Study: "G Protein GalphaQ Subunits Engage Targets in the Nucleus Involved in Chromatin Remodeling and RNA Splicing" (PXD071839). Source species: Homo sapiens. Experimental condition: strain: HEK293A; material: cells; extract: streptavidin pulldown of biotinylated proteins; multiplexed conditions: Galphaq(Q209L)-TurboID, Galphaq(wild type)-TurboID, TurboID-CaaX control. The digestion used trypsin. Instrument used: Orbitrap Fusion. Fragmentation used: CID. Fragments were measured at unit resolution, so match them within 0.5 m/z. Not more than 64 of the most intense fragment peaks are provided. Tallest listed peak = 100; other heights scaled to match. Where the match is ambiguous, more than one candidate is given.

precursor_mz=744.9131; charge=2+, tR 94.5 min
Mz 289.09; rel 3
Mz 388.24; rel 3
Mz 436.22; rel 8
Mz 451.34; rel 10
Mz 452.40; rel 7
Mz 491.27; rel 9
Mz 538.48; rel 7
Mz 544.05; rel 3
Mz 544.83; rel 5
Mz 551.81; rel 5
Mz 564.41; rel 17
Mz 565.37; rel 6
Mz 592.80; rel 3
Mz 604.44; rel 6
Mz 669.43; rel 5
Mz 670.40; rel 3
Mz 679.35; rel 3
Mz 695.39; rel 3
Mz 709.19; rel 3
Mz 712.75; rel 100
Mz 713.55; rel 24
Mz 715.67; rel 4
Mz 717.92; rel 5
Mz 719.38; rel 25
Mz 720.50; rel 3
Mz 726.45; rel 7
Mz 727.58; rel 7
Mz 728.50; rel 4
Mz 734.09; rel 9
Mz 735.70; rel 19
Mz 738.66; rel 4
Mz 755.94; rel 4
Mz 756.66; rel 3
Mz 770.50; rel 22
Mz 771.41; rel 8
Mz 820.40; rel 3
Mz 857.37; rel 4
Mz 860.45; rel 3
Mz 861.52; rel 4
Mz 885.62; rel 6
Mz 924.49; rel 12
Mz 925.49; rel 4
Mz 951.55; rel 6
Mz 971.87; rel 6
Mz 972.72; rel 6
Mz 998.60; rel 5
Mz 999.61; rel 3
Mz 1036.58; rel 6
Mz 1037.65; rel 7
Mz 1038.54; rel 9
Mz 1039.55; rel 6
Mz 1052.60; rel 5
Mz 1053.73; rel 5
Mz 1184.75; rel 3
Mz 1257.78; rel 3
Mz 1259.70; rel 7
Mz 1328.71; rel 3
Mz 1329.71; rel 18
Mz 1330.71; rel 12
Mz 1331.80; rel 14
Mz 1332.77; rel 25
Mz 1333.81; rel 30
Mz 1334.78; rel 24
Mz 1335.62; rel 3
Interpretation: [+304.2071]-GELDTMSK[+304.2071] (very strong)
Modified residues: a TMTpro tag on the N-terminus and a TMTpro tag on K8
Chemical formula: C51[13C]14H111N11[15N]4O21S
Monoisotopic mass: 1487.8151 Da
Mass error: -2.3 ppm
Intensity explained: 28%
Backbone bonds with an ion: 7 of 7
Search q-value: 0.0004
Protein: Centromere protein F (CENPF, P49454)
Location: 1965-1972
Species: Homo sapiens
Identified fragments: 451.34 (y1+ +K[+304.2071]); 538.48 (y2+ +S); 669.43 (y3+ +M); 770.50 (y4+ +T); 885.62 (y5+ +D); 998.60 (y6+ +L); 564.41 (y7++ +E); 491.27 (b2+ +[+304.2071]-GE); 604.44 (b3+ +L); 719.38 (b4+ +D); 820.40 (b5+ +T); 951.55 (b6+ +M); 1038.54 (b7+ +S); 735.70 (precursor-H2O++); 720.50 (b4+ isotope); 771.41 (y4+ isotope); 999.61 (y6+ isotope); 1039.55 (b7+ isotope)